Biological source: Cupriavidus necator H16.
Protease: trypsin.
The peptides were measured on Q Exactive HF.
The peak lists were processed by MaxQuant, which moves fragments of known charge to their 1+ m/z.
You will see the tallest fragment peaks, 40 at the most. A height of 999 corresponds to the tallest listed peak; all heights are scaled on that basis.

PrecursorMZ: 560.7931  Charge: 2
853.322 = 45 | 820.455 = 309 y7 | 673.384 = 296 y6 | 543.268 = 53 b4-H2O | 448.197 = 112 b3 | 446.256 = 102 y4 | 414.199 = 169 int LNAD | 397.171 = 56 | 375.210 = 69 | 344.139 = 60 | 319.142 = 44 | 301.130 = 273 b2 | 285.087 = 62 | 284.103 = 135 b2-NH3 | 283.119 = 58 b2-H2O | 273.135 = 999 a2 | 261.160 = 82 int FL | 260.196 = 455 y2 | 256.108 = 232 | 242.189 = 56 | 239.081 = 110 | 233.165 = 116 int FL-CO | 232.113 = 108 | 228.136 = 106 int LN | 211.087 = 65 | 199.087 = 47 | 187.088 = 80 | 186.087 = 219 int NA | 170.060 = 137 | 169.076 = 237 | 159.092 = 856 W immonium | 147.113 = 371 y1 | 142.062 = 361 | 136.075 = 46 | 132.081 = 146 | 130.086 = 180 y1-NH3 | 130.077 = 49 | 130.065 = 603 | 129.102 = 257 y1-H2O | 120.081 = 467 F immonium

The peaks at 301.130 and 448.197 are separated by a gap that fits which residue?
The residue mass of phenylalanine (F) is 147.068, which matches the gap of 147.067.

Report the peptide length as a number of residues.
Residue count: 9.

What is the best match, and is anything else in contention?
1. NWFLNADIK (prob. 99%)

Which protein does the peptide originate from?
OmpW family protein (ompW2, Q0K538), residues 173 to 181.

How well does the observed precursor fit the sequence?
Computed m/z 560.7929, giving +0.3 ppm error.

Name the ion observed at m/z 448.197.
m/z: 448.197 | Ion: b3 | Description: the first 3 residues (NWF), charge 1+

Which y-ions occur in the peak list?
y1, y2, y4, y6 and y7.